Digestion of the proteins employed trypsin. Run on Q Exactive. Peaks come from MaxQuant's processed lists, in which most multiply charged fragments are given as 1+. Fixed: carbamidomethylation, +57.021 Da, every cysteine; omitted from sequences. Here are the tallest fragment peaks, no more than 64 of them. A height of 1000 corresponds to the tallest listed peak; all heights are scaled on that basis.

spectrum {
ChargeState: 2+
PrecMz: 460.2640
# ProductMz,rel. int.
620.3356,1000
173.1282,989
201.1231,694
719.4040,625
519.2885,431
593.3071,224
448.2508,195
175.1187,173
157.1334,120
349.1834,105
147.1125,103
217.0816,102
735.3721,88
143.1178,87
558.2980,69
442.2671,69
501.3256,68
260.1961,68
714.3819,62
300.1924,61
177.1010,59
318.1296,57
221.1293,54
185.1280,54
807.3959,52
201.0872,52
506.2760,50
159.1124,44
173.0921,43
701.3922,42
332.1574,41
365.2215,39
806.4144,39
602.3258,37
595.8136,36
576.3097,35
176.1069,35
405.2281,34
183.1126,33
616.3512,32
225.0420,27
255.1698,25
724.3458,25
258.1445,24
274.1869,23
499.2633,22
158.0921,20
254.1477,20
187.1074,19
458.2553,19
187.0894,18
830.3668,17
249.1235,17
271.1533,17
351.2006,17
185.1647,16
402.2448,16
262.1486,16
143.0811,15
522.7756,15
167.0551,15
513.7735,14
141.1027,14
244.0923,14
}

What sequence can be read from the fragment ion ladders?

The precursor at m/z 460.2640 with charge 2+ has a neutral mass of 918.513 Da.

y series (read from the C-terminus; start 19.018, water plus a proton):
y1 175.1187: +156.1009 = R
y2 262.1486: +87.0299 = S
y3 349.1834: +87.0348 = S
y4 448.2508: +99.0674 = V
y5 519.2885: +71.0377 = A
y6 620.3356: +101.0471 = T
y7 719.4040: +99.0684 = V
Last y ion to whole peptide (MH+): 200.12 = a gap (could be L/I + S, or T + V, in either order)

b series, read from the N-terminus, starting from a proton (1.007):
b2 201.1231: +200.1158 = a gap (could be L/I + S, or T + V, in either order)
b3 300.1924: +99.0693 = V

Putting the steps together: <200.1158>VTAVSSR. This is not a full sequence.

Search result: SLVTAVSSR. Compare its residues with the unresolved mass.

200.1158: SL, 200.116 by calculation
Total: 918.513 Da calculated, 918.513 Da from the precursor.

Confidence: 99%
Peaks accounted for:
175.1187	y1+
262.1486	y2+
349.1834	y3+
448.2508	y4+
519.2885	y5+
620.3356	y6+
719.4040	y7+
201.1231	b2+
300.1924	b3+
158.0921	y1-NH3+
332.1574	y3-NH3+
602.3258	y6-H2O+
701.3922	y7-H2O+
351.2006	y7-H2O++
183.1126	b2-H2O+
173.1282	a2+
159.1124	internal VS-CO
173.0921	internal TA
187.1074	internal VS
258.1445	internal AVS